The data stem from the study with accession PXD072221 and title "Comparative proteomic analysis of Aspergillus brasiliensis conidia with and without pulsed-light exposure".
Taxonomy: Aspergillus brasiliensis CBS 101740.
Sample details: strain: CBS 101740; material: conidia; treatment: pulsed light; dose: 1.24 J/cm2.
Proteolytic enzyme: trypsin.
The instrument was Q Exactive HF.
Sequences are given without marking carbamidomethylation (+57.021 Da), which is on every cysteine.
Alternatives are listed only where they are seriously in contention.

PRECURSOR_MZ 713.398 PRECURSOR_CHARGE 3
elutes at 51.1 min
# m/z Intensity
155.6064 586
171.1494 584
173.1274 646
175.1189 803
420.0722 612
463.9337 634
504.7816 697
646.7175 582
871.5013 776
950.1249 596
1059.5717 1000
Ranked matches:
- RLVELLM(+15.99)HASTSVQTPALR 0.60
Peak assignments: 175.1189 [y1], 504.7816 [b8^2+], 871.5013 [b7], 1059.5717 [y10]